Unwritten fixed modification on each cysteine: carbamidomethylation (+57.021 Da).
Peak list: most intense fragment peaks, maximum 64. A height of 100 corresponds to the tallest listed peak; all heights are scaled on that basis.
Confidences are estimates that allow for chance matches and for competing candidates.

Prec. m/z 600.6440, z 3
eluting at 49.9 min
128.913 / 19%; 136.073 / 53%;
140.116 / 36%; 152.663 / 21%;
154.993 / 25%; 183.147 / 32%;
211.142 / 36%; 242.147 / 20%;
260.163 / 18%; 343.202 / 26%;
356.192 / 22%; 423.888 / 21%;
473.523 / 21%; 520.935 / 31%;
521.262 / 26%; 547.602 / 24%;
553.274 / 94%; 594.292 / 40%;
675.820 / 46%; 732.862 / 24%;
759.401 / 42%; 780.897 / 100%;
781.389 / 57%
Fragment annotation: y14 2+ (780.897) | immonium Y (136.073) | y12 2+ (675.820) | y7 (759.401) | y11 2+ (594.292) | b10 2+ (521.262) | y3 (343.202)
Putative peptide: AAPPLYGAHYNSSKPAR
Confidence: strong
Elemental formula: C81H122N24O23
Calculated mass: 1798.9115 Da
Mass error: -0.7 ppm
Explained intensity: 40%
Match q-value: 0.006
Neutral mass: 1798.910 Da
Residues whose order the peaks leave open: A1-P3, P4-L5, G7-Y10, N11-K14, P15-R17

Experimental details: RNA-centric pull-down of plant proteins with RNA fragment baits; proteomic LC-MS/MS on an Orbitrap Exploris 480. Sample conditions: organism: Nicotiana benthamiana. The proteins had been digested by trypsin. The fragmentation method was HCD, and the measurements were made on Orbitrap Exploris 480.